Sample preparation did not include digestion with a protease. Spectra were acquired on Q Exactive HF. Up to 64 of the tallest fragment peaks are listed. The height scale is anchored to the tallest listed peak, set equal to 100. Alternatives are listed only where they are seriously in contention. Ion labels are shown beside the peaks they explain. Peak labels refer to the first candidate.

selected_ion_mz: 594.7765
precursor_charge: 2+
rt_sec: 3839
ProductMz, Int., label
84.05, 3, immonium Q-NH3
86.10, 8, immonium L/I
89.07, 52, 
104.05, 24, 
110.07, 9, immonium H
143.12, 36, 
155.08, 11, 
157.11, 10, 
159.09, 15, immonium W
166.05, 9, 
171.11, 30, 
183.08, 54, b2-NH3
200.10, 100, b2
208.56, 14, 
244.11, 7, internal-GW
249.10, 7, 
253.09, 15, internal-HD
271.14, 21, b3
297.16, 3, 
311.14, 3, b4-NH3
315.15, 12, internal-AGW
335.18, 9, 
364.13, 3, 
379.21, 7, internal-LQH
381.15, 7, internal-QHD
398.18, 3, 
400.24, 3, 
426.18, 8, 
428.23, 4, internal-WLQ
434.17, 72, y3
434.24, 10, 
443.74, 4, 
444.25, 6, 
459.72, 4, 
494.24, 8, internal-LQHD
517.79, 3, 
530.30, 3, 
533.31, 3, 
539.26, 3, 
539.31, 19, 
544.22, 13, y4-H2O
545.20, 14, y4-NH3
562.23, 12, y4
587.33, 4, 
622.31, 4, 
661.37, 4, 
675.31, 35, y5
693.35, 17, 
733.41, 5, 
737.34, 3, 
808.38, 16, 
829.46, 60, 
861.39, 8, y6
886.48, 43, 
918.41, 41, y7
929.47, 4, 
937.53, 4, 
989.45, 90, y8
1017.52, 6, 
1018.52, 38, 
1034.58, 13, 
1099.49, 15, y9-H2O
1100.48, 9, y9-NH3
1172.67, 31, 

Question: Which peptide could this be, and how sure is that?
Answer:
#1 AQAGWLQHDY: confident